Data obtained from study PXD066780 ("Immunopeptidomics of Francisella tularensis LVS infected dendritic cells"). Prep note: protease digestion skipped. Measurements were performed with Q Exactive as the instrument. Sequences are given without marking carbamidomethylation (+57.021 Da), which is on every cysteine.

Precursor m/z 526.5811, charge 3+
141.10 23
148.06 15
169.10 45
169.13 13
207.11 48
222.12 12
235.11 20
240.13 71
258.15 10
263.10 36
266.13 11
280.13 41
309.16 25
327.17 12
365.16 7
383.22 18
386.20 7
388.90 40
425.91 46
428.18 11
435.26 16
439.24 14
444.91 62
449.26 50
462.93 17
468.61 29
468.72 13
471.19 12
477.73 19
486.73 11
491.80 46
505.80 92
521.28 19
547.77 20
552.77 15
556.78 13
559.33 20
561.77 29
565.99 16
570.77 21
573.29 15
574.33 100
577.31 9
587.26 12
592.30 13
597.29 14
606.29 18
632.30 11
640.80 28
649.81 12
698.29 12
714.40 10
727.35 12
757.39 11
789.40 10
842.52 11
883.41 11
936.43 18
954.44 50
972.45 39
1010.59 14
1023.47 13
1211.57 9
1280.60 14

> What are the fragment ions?
280.13 = y2 | 606.29 = y6 | 258.15 = b2 | 386.20 = b3 | 727.35 = b6 | 972.45 = b9 | 486.73 = b9++ | 570.77 = b11++ | 649.81 = b13++ | 263.10 = y2-NH3 | 240.13 = b2-H2O | 954.44 = b9-H2O | 477.73 = b9-H2O++ | 561.77 = b11-H2O++ | 597.29 = b12-H2O++ | 1280.60 = b13-H2O | 640.80 = b13-H2O++ | 327.17 = internal GTPA

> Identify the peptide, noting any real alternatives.
1) EKQGFHSGTPAASFN (99%)

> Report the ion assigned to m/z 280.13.
Peak at m/z 280.13, assigned y2: the last 2 residues (FN), charge 1+.